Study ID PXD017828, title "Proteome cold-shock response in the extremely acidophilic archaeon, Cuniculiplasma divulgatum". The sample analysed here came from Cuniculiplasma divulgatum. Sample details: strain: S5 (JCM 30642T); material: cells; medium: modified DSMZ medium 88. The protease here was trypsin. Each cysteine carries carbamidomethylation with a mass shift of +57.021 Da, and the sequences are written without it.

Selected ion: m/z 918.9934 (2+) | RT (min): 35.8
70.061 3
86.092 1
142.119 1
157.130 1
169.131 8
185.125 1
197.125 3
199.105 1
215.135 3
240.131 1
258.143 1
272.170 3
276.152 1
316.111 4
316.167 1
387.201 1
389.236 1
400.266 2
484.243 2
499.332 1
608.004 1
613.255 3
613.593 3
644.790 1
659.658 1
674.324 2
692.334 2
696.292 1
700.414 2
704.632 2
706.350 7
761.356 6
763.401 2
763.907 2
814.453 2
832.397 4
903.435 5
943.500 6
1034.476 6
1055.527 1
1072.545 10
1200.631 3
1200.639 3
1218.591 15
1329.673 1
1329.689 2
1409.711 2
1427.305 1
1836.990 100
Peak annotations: 272.170 is y2+ +PR, 400.266 is y3+ +K, 499.332 is y4+ +V, 700.414 is y6+ +SN, 814.453 is y7+ +N, 943.500 is y8+ +E, 1072.545 is y9+ +E, 1200.631 is y10+ +K, 1329.673 is y11+ +E, 763.401 is y13++ +VP, 215.135 is b2+ +LT, 1055.527 is y9-NH3+, 1409.711 is y12-NH3+, 197.125 is b2-H2O+, 763.907 is y13++ M+1
Possible peptides:
  LTPVPEKEENSNVKPR (confidence 0.99)
Molecular formula: C79H133N23O27
Calculated mass: 1835.9741 Da
Mass error: -1.0 ppm
Matched intensity: 18%
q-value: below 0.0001
From protein: Small ribosomal subunit protein eS4 (rps4e, A0A1N5VXM9)
Species: Cuniculiplasma divulgatum
Order not shown by the fragments: L1-T2, V4-P5, S11-N12, P15-R16